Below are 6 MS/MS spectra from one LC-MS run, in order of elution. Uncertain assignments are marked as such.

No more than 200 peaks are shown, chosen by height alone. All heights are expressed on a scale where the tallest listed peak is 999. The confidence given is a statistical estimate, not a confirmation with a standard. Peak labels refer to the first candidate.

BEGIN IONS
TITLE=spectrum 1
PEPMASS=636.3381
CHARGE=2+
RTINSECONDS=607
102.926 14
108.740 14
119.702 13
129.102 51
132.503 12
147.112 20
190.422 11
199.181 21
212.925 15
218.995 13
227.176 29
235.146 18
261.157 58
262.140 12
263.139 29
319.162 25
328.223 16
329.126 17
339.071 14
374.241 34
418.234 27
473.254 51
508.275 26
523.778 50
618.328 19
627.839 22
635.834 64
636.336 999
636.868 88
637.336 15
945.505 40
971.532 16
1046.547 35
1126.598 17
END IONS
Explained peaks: none
First choice: unidentified

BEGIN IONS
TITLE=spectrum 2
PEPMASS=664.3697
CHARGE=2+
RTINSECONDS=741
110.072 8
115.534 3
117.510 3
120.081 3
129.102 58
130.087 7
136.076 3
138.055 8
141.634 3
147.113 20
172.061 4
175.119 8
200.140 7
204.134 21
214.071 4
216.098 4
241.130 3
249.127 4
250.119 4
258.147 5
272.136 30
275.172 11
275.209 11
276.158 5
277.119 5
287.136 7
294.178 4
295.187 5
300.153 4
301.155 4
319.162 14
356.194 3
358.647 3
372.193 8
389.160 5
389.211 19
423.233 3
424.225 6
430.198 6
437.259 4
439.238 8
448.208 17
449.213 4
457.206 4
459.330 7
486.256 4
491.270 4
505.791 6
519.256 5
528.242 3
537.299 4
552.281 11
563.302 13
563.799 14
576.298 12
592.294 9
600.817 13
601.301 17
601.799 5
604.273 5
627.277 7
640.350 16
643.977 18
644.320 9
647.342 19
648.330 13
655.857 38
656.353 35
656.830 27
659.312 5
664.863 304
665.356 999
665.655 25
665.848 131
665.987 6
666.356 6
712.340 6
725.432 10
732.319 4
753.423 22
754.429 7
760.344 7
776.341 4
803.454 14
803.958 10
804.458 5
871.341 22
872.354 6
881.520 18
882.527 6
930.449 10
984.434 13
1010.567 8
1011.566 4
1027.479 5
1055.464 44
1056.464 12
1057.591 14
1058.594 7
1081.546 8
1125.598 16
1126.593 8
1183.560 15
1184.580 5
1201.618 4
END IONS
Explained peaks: none
First choice: not identified
Several fragments fit a peptide of similar m/z: RDPSAIIKEDGK/2 at m/z 664.87, with y(1) 147.113, y(2) 204.134, b(2) 272.136, y(3) 319.162, y(5) 576.298, b(7) 753.423, b(8) 881.520, b(9) 1010.567, y(10) 1057.591

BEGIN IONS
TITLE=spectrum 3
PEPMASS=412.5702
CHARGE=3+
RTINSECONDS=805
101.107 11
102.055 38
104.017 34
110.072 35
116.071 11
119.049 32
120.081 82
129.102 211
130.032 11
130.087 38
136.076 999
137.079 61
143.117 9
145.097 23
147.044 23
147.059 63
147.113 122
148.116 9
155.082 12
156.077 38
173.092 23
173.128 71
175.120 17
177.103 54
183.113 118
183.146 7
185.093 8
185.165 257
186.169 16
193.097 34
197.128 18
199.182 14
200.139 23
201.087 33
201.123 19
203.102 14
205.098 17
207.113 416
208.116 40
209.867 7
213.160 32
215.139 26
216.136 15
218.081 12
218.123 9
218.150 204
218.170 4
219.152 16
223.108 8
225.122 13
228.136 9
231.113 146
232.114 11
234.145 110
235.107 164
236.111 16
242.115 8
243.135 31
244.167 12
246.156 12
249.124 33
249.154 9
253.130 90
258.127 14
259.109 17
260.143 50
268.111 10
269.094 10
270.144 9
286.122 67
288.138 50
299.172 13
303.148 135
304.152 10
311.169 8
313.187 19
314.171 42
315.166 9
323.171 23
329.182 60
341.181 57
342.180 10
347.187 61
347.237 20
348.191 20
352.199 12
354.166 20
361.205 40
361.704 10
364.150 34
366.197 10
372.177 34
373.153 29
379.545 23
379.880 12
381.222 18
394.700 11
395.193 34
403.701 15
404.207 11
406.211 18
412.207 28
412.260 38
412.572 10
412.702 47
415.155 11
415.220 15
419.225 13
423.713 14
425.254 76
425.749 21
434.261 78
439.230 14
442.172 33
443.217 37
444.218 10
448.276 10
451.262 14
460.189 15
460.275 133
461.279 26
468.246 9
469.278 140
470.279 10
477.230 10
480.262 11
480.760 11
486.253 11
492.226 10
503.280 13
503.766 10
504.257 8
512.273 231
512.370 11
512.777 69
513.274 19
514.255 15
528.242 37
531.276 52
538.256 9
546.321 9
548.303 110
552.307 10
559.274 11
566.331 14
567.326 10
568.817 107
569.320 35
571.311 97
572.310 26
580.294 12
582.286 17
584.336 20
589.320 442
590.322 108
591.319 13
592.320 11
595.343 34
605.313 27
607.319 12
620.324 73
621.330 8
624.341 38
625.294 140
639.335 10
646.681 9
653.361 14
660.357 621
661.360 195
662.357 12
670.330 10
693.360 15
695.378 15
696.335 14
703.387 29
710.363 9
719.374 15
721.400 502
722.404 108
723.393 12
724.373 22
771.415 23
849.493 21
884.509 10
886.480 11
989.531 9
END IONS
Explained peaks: none
First choice: no confident match

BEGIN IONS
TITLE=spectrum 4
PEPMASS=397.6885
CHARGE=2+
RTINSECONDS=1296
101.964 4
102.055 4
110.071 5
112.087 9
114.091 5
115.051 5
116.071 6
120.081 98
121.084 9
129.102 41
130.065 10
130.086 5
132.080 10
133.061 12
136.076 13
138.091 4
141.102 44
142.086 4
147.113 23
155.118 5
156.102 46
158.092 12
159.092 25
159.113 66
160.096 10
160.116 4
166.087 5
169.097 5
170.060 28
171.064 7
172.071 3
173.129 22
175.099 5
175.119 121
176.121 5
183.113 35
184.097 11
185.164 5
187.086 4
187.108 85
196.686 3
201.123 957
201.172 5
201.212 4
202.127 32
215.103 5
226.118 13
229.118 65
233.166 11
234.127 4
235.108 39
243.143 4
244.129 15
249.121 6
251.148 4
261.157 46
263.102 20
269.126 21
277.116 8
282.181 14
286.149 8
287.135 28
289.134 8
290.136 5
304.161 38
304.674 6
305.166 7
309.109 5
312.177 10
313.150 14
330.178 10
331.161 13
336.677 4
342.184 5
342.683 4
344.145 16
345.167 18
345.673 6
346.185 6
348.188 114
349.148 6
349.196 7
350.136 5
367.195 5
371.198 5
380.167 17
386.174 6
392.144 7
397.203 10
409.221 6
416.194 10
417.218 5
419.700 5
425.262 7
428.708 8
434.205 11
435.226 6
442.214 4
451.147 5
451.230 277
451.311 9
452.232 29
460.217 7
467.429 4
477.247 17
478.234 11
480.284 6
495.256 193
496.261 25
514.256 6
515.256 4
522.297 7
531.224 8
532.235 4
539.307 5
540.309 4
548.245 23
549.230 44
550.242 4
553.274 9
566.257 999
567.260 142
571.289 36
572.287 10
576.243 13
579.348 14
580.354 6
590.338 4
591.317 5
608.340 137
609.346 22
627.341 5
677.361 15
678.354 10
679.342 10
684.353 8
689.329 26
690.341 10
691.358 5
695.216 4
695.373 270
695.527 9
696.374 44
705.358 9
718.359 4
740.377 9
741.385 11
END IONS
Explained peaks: none
First choice: unassigned

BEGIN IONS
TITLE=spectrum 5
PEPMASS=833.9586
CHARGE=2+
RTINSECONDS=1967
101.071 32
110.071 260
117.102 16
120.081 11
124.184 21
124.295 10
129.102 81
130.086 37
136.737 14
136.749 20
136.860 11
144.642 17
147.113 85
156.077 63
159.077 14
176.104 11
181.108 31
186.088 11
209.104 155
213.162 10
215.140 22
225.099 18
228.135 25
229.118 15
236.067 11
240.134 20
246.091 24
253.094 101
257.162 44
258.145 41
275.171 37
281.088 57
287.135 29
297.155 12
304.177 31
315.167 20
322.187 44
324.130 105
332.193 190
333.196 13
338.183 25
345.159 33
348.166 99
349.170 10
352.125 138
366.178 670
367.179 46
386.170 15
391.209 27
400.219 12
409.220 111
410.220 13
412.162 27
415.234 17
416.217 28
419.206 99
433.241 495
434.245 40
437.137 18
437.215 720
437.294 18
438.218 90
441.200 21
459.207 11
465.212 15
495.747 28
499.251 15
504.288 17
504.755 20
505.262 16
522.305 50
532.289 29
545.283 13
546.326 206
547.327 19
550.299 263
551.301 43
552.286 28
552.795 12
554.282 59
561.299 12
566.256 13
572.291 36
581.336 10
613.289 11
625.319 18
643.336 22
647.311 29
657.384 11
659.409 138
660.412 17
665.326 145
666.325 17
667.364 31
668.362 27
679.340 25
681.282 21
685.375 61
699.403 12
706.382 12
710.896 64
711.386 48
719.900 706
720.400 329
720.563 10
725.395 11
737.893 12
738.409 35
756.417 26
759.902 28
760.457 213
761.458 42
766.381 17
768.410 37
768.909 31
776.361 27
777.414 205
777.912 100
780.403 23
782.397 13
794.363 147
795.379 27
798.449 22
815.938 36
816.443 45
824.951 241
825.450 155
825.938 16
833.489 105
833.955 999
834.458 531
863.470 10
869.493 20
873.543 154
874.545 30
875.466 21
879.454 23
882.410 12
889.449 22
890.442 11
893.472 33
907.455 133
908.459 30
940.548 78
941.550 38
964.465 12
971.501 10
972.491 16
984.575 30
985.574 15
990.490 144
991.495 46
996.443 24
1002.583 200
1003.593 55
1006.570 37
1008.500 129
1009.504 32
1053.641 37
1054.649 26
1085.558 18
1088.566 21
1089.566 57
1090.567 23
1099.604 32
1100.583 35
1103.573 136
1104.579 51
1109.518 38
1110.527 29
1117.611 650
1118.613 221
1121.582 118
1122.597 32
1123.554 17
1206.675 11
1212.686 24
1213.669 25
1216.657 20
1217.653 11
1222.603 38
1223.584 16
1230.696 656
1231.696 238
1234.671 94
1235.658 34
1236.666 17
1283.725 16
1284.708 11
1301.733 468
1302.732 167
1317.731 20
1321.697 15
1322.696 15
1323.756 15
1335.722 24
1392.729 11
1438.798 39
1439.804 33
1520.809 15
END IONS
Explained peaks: none
First choice: unassigned
Several fragments fit a peptide of similar m/z: MNVVILDFDDNKSR/2 at m/z 833.42, with b(2) 246.091, b(3) 345.159, y(4) 504.288, y(8) 996.443, y(9) 1109.518, y(10) 1222.603

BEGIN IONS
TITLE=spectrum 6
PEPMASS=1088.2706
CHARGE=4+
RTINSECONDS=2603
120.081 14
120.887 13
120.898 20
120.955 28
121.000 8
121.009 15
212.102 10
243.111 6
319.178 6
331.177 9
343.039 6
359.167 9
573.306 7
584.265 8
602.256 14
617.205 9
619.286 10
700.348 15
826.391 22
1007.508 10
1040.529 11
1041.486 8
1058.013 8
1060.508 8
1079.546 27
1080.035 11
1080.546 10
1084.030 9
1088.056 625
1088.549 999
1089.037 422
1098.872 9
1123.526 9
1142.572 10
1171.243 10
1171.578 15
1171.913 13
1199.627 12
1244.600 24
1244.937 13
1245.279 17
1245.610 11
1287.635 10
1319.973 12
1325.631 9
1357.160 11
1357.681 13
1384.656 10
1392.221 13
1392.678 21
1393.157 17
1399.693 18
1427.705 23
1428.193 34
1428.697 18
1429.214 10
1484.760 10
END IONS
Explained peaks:
m/z 120.081: imm(F)
m/z 212.102: b(3)-H2O
m/z 359.167: b(4)-H2O
m/z 602.256: b(6)-NH3
m/z 619.286: b(6)
m/z 700.348: y(13)²⁺
m/z 826.391: y(8)
m/z 1040.529: y(10)
m/z 1084.030: precursor-NH3⁴⁺
m/z 1123.526: b(11)-NH3
m/z 1171.243: y(32)³⁺
m/z 1171.578: y(32)³⁺ M+1
m/z 1171.913: y(32)³⁺ M+2
m/z 1244.600: y(34)³⁺
m/z 1244.937: y(34)³⁺ M+1
m/z 1245.279: y(34)³⁺ M+2
m/z 1245.610: y(34)³⁺ M+3
m/z 1325.631: b(24)²⁺
m/z 1399.693: y(13)
m/z 1427.705: y(26)²⁺
First choice: AGTFNQGYSLTENLAASNLDMKWHTISPDFTISSASAFEK 60%

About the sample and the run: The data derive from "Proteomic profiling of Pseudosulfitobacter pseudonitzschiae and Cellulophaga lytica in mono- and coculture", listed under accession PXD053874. Organisms in this study: Cellulophaga lytica and Pseudosulfitobacter pseudonitzschiae. Recorded for this sample: material: cells from agar colonies; medium: RMAR agar (1.2% agar). The proteins underwent trypsin digestion. Acquisition: HCD on Orbitrap Exploris 480.